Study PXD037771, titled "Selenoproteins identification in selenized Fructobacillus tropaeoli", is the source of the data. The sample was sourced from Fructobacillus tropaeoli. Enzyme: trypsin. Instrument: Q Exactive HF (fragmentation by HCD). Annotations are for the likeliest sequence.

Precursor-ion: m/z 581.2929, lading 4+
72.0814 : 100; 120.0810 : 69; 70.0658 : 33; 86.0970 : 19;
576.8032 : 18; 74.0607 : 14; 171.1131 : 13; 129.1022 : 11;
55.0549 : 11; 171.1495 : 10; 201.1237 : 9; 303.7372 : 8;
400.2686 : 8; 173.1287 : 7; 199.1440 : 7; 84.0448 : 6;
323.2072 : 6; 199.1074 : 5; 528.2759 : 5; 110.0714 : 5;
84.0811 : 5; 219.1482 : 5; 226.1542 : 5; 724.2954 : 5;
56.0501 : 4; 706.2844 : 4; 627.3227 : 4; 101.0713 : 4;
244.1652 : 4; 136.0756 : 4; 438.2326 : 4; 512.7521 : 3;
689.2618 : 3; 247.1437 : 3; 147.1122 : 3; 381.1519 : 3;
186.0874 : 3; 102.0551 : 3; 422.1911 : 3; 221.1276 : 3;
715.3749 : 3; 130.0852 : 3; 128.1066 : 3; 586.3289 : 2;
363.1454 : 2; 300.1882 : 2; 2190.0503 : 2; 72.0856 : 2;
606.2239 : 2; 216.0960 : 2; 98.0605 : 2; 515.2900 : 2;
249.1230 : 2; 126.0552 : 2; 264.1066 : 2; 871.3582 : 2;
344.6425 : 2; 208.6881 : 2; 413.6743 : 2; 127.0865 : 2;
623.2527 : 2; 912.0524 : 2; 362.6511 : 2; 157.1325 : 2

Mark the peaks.
  147.1122 y1 +K
  74.0607 y1(2+)
  244.1652 y2 +P
  400.2686 y3 +R
  515.2900 y4 +D
  586.3289 y5 +A
  715.3749 y6 +E
  528.2759 y9(2+) +PKD
  576.8032 y10(2+) +P
  627.3227 y11(2+) +T
  381.1519 b3 +QDH
  623.2527 b5 +QN
  724.2954 b6 +T
  362.6511 b6(2+)
  871.3582 b7 +F
  129.1022 y1-18
  130.0852 y1-17
  226.1542 y2-18
  363.1454 b3-18
  606.2239 b5-17
  706.2844 b6-18
  101.0713 a1
  216.0960 a2
  171.1131 int TP-28
  171.1495 int VV-28
  173.1287 int VT-28
  199.1074 int TP
  199.1440 int VV
  201.1237 int VT
  219.1482 int FV-28
  221.1276 int TF-28
  247.1437 int FV
  249.1230 int TF
  300.1882 int VVT
  323.2072 int PPK
  438.2326 int PPKD
  70.0658 P immonium
  72.0814 V immonium
  84.0448 E-18 immonium
  84.0811 K-17 immonium
  102.0551 E immonium
  110.0714 H immonium
  120.0810 F immonium

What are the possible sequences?
QDHQNTFVVTPPKDEADRPK
Est. probability: 99%